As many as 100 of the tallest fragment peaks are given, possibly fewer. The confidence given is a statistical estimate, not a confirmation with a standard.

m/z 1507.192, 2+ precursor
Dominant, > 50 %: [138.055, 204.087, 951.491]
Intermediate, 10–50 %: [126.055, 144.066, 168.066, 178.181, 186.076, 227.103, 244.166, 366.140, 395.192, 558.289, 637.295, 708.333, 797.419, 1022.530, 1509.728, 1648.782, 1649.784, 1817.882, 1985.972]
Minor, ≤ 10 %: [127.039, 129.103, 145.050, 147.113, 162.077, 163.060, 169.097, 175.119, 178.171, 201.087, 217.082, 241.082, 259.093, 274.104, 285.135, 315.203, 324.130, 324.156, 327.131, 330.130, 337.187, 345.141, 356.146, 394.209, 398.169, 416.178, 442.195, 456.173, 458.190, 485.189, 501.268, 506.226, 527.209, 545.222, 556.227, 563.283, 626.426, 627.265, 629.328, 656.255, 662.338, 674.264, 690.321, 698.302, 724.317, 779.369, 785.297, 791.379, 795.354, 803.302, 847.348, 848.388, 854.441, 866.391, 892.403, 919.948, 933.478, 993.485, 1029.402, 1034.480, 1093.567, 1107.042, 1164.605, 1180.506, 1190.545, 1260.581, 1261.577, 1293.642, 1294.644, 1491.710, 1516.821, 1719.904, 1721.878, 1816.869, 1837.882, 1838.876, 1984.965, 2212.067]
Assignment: SEGAAEEQ[+0.9840]PEPAPAPEQ[+0.9840]EAAAPGPAAGGEAPK (98%)
Mods: deamidation on Q8 and deamidation on Q17
Molecular formula: C127H193N33O52
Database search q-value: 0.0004
From protein: Brain acid soluble protein 1 (Basp1, Q91XV3)
Taxon: Mus musculus
Measured neutral mass: 3012.369 Da
Assignments: 147.113 y1, 244.166 y2, 315.203 y3, 501.268 y5, 558.289 y6, 629.328 y7, 797.419 y9, 854.441 y10, 951.491 y11, 1022.530 y12, 1093.567 y13, 1164.605 y14, 1293.642 y15, 1648.782 y18, 1816.869 y20, 1984.965 y22, 217.082 b2, 274.104 b3, 345.141 b4, 416.178 b5, 545.222 b6, 674.264 b7, 803.302 b8, 1029.402 b10, 129.103 y1-H2O, 933.478 y11-H2O, 327.131 b4-H2O, 398.169 b5-H2O, 527.209 b6-H2O, 656.255 b7-H2O, 785.297 b8-H2O, 324.156 int PEP, 330.130 int AEE, 337.187 int PAPA, 356.146 int EQ[+0.9840]P, 394.209 int PGPAA, 395.192 int PEPA, 485.189 int EEQ[+0.9840]P, 556.227 int PEQ[+0.9840]EA, 563.283 int PEPAPA, 627.265 int PEQ[+0.9840]EAA, 1294.644 y15 isotope, 1649.784 y18 isotope, 1985.972 y22 isotope

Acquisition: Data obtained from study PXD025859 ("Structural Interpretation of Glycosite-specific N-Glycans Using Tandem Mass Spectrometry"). The protease here was trypsin. Spectra were acquired by HCD fragmentation; the instrument was Orbitrap Fusion Lumos.